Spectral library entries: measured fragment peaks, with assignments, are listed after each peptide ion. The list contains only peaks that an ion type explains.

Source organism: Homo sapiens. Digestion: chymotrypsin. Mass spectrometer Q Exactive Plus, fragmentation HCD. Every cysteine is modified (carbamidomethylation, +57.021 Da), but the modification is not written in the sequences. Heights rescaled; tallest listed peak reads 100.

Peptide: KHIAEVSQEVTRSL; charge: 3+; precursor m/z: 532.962
101.071 18 imm. Q
102.055 14 imm. E
110.071 28 imm. H
132.101 8 y1
187.107 6 int(VS)
201.087 9 int(AE)
201.123 10 y2-H2O
216.098 18 int(SQ)
219.133 6 y2
251.149 9 int(HI)
258.108 7 int(QE)
266.161 13 b2
339.700 13 b6++
345.139 7 int(SQE)
361.239 7 b3-H2O
374.211 6 b7-H2O++
375.236 13 y3
379.245 16 b3
383.219 11 b7++
407.724 20 y7-H2O++
438.239 8 b8-H2O++
447.247 6 b8++
450.281 7 b4
451.232 8 int(HIAE)
476.282 80 y4
511.766 8 b9++
575.350 87 y5
579.324 32 b5
650.400 7 a6
666.356 10 y12++
678.393 30 b6
686.385 8 y6-H2O
704.393 100 y6
747.412 10 b7-H2O
765.423 14 b7
815.425 26 y7-NH3
832.449 28 y7
893.479 10 b8
902.457 10 y8-NH3
919.480 13 y8
1022.522 9 b9
Confidence in the match: firm, 99%

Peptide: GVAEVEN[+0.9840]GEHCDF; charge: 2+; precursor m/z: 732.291
129.102 98 a2
157.097 72 b2
201.087 100 int(AE)
228.135 51 b3
357.177 51 b4
578.209 49 y4
764.261 38 y6
879.298 40 y7
1008.333 66 y8
1107.392 65 y9
Confidence in the match: firm, 99%

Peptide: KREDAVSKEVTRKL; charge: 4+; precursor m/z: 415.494
102.055 15 imm. E
132.102 21 y1
256.626 74 b4-NH3++
260.196 23 y2
265.139 17 b4++
268.173 10 b2-NH3
292.143 11 b5-NH3++
308.711 12 y5++
364.228 12 y6-H2O++
411.237 89 prec-NH3++++
411.488 100 prec-NH3++++ iso1
437.277 10 y7++
472.286 29 y8-NH3++
480.795 48 y8++
510.957 18 y13+++
512.244 25 b4-NH3
517.347 45 y4
530.333 11 y9++
583.283 53 b5-NH3
600.310 14 b5
616.415 40 y5
682.351 12 b6-NH3
745.456 40 y6
Confidence in the match: firm, 99%

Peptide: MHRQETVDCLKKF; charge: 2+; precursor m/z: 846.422
242.186 8 int(LK)
257.197 18 int(KK)
269.106 6 b2
274.122 7 int(CL)
276.065 5 int(DC)
277.155 8 y2-NH3
294.181 50 y2
389.149 5 int(DCL)
422.277 15 y3
425.209 6 b3
499.230 12 b8++
530.312 5 int(CLKK)
553.261 4 b4
579.244 39 b9++
626.783 5 b10-H2O++
635.785 36 b10++
682.310 17 b5
695.390 19 y5
699.831 20 b11++
754.875 16 b12-H2O++
763.879 100 b12++
783.348 7 b6
810.421 6 y6
837.414 18 prec-H2O++
882.427 15 b7
997.450 55 b8
1157.468 14 b9
1270.568 44 b10
1398.659 47 b11
Confidence in the match: firm, 99%